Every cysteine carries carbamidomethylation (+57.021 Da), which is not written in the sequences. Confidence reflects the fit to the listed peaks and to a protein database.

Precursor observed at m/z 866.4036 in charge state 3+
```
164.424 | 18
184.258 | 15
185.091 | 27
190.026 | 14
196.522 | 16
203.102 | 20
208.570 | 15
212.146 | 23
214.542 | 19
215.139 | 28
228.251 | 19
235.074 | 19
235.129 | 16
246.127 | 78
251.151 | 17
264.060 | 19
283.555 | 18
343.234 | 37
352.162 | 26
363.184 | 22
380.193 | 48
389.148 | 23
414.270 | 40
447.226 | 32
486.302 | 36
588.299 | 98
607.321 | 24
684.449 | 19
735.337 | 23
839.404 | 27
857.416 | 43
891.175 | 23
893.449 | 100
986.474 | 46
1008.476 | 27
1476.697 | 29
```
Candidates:
1. (fo)-LTHLNYSFYGTTYDPAHPENTK (unlikely, 35%)
Measured neutral mass: 2596.189 Da
Annotation:
- 246.127: y4^2
- 588.299: y5
- 363.184: y6^2
- 893.449: y8
- 447.226: y8^2
- 1008.476: y9
- 380.193: b3
- 607.321: b5
- 857.416: b7
- 839.404: b7-H2O
- 986.474: b8-H2O
- 215.139: a2
- 185.091: int(TT-H2O)
- 203.102: int(TT)
- 251.151: int(HL)

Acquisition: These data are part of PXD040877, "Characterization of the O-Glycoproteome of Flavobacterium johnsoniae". Material from Flavobacterium johnsoniae UW101 was analysed. Sample conditions: strain: UW101; extract: SDS-PAGE gel bands, trypsin digest. Digestion of the proteins employed trypsin. Instrument: Orbitrap Fusion Lumos.